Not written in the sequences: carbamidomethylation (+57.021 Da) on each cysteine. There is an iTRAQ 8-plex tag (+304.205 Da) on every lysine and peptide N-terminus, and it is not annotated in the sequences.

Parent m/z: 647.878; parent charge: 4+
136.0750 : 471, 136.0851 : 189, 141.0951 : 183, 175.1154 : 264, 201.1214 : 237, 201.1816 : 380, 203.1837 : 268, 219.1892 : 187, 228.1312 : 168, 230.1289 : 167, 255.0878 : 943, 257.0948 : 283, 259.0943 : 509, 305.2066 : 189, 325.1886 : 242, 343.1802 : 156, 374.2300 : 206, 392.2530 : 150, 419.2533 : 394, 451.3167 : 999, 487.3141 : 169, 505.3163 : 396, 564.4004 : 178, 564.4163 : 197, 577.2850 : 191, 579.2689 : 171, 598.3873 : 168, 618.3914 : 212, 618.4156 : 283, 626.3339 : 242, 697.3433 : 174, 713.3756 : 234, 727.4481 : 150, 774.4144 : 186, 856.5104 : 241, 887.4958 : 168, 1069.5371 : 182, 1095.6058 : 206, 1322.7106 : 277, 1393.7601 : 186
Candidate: SILSQFDVQALLLEYIK [90%]
Mods: only the fixed ones | Chemical formula: C107[13C]14H198N26[15N]2O33 | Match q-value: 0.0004 | Order not fixed by the main ion series: S1-L3, S4-D7, V8-Q9, E14-Y15
Marked peaks: immonium Y at 136.0750; y(1) at 451.3167; b(2)-18 at 487.3141; y(2) at 564.4004; y(7)^2 at 598.3873; b(3) at 618.4156; y(4) at 856.5104; b(7) at 1095.6058; b(9) at 1322.7106; b(10) at 1393.7601

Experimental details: The sample comes from Arachis hypogaea. Experimental condition: run type: fraction series; material: shell; extract: high-pH reversed-phase peptide fraction; itraq channels: mixed treatment conditions. The digestion used trypsin. The experiment used TripleTOF 5600 as its mass spectrometer.